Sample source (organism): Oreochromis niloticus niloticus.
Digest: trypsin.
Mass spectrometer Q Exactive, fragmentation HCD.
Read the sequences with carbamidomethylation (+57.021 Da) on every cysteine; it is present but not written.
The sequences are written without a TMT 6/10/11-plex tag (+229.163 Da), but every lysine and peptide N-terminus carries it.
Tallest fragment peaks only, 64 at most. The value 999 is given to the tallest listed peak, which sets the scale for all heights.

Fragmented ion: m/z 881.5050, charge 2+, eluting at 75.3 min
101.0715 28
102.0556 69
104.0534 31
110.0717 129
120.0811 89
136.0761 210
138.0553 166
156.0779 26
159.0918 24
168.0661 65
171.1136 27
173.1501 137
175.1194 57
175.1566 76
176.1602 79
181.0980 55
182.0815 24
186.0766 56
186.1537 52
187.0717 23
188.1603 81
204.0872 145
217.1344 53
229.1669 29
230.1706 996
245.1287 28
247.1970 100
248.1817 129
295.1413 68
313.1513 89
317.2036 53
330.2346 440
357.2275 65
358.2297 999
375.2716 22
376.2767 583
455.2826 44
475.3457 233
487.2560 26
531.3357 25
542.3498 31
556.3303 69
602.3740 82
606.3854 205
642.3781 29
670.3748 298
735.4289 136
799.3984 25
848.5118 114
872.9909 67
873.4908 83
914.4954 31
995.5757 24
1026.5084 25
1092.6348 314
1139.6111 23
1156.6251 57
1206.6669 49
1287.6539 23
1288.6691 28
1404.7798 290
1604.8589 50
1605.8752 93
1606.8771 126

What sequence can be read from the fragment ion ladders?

Neutral mass 1760.995 Da (precursor m/z 881.5050, 2+).

y ladder from the C-terminus, baseline water + proton = 19.018:
y1 376.2767: +357.2589 = K(+229.16)
y2 475.3457: +99.0690 = V
y3 606.3854: +131.0397 = M
y4 735.4289: +129.0435 = E
y5 848.5118: +113.0829 = L/I
y6 995.5757: +147.0639 = F
y7 1092.6348: +97.0591 = P
y 1404.7798: +312.1450 = an unresolved gap
Beyond the last y ion, up to the whole peptide (MH+): 357.22 = Q with the terminal +229.16

b series, N-terminal end first, starting from the mass of a proton (1.007):
b1 358.2297: +357.2224 = Q with the terminal +229.16
b2 455.2826: +97.0529 = P
b3 556.3303: +101.0477 = T
b4 670.3748: +114.0445 = N
b6 914.4954: +244.1206 = perhaps F + P, or L/I + M (order unknown)
b8 1156.6251: +242.1297 = perhaps E + L/I (order unknown)
b9 1287.6539: +131.0288 = M
What is left from the last b ion to MH+ less water: 456.34 = perhaps K(+229.16) + V (order unknown)

Matched to QPTNPFLEMVK, 1760.990 Da calc. These steps cannot tell L from I.

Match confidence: very high
Peak assignments: b1 at 358.2297; cleaved tag at 230.1706; y1 at 376.2767; a1 at 330.2346; y7 at 1092.6348; b4 at 670.3748; y10 at 1404.7798; y2 at 475.3457; y3 at 606.3854; y4 at 735.4289; y5 at 848.5118; internal PTN at 313.1513; imm. F at 120.0811; p-17^2 isotope at 873.4908; imm. E at 102.0556; b3 at 556.3303; internal PTN-18 at 295.1413; p-17^2 at 872.9909; b8 at 1156.6251; internal PF-28 at 217.1344; b2 at 455.2826; b6 at 914.4954; imm. M at 104.0534; a4 at 642.3781; imm. Q at 101.0715; internal PF at 245.1287; internal PFLE at 487.2560; y6 at 995.5757; b9 at 1287.6539